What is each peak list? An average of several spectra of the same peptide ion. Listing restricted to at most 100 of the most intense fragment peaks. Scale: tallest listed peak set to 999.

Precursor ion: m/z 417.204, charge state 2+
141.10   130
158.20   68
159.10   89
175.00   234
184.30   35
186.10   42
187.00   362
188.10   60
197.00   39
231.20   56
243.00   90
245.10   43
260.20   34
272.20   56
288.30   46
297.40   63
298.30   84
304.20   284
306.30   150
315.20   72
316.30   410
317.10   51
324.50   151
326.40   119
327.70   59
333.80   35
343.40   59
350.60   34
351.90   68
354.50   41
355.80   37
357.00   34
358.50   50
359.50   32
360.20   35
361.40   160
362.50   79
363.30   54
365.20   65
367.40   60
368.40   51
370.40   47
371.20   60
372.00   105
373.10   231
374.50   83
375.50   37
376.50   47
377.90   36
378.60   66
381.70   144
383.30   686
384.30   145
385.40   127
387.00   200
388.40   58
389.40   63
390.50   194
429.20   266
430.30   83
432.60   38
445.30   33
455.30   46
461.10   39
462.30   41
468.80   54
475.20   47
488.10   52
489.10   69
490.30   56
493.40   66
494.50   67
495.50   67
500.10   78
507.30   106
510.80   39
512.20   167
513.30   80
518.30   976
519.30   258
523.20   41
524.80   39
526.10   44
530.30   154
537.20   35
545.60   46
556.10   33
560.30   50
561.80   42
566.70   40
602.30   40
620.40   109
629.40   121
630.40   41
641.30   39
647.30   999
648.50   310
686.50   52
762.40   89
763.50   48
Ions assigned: a2 159.10; y1 175.00; b2 187.00; y2 304.20; b3 316.30; y6++ 381.70; b4 429.20; b4 13C 430.30; b5-H2O 512.20; y4 518.30; y4 13C 519.30; b5 530.30; b6-H2O 641.30; y5 647.30; y6 762.40; y6 13C 763.50
Likeliest peptide: ADELTER
Assignment confidence: firm, 99%
Other contenders: none close
Share of listed intensity explained: 41%
Bonds covered: 6 of 6
Species: Escherichia coli
Order not shown by the fragments: none

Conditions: The sample originates from Escherichia coli. Acquired with CID fragmentation. MS2 resolution: low (0.5 m/z tolerance).